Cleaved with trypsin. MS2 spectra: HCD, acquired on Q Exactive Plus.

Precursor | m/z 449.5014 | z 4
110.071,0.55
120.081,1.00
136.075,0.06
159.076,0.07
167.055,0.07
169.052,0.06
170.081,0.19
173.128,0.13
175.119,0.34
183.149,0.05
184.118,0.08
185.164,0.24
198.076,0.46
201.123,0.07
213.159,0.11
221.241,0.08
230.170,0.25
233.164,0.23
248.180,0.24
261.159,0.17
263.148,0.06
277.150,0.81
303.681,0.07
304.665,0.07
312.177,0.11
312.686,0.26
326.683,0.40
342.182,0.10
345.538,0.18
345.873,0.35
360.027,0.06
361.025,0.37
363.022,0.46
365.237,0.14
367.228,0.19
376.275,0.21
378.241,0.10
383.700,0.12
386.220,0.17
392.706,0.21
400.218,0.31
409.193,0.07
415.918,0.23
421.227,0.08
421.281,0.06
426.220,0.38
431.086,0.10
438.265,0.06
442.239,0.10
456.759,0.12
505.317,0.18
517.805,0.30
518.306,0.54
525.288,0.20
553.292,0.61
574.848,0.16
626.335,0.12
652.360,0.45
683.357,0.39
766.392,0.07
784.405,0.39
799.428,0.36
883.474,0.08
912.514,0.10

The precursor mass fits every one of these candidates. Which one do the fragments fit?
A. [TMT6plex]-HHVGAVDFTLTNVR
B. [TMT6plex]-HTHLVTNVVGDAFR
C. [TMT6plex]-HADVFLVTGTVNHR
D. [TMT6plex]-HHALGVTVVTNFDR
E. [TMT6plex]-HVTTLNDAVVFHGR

Answer: C
How many b and y ions match? 3 for A, 3 for B, 23 for C, 3 for D and 3 for E.

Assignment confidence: near certain, 99%
Fragment annotation:
- F immonium, 120.081
- b3++, 277.150
- b3, 553.292
- H immonium, 110.071
- b4, 652.360
- b4++, 326.683
- y6, 683.357
- y7, 784.405
- y3, 426.220
- b5, 799.428
- y1, 175.119
- b5++, 400.218
- cleaved tag, 230.170
- LV-CO internal, 185.164
- FL-CO internal, 233.164
- y7++, 392.706
- y4, 525.288
- b1, 367.228
- FL internal, 261.159
- VT-CO internal, 173.128
- b6++, 456.759
- y7-H2O++, 383.700
- y5, 626.335
- LV internal, 213.159
- y2, 312.177
- y6++, 342.182
- y8++, 442.239
- b6, 912.514
- y8, 883.474
- b1++, 184.118
- VT internal, 201.123
- y5-H2O++, 304.665
- y7-H2O, 766.392
- TG internal, 159.076
- y3-NH3, 409.193
- y4++, 263.148
- b2, 438.265